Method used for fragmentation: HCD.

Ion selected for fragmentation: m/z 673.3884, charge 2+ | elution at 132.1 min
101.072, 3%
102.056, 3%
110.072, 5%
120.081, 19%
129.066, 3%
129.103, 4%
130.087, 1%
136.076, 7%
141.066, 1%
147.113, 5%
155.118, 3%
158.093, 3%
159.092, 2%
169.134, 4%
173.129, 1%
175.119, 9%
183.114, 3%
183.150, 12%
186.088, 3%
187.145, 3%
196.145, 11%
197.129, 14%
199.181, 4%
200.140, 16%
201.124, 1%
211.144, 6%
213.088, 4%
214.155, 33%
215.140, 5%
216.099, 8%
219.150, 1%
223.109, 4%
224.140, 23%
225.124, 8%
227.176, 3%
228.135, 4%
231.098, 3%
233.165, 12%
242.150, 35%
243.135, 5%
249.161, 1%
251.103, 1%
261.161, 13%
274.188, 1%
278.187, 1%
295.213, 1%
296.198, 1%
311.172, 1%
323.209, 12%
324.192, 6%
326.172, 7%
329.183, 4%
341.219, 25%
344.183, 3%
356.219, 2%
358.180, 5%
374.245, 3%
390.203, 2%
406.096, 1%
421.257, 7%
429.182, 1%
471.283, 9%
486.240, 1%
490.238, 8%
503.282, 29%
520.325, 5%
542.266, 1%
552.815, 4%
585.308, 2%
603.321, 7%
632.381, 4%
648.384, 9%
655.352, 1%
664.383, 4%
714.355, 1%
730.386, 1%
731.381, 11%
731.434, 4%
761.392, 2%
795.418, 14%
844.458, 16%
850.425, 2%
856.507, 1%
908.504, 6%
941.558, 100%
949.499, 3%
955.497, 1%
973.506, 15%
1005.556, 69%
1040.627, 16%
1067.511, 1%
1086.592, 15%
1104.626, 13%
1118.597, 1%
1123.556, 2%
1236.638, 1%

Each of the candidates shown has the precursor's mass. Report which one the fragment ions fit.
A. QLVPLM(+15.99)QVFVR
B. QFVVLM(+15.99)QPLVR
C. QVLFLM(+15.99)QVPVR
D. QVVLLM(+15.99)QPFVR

Option A. In terms of matched b and y ions, the counts are 13 for A, 2 for B, 6 for C and 4 for D.

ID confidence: high, 99%
Fragment annotation:
175.119: y1
274.188: y2
421.257: y3
520.325: y4
648.384: y5
795.418: y6
908.504: y7
1005.556: y8
503.282: y8++
1104.626: y9
552.815: y9++
242.150: b2
341.219: b3
158.093: y1-NH3
941.558: y8-CH4SO
471.283: y8-CH4SO++
1040.627: y9-CH4SO
224.140: b2-H2O
225.124: b2-NH3
323.209: b3-H2O
324.192: b3-NH3
101.072: a1
214.155: a2
664.383: prec-H2O++
169.134: internal VP-CO
183.150: internal PL-CO
197.129: internal VP
200.140: internal QV-CO
211.144: internal PL
228.135: internal QV
358.180: internal PLM(+15.99)
486.240: internal PLM(+15.99)Q
585.308: internal PLM(+15.99)QV
120.081: imm F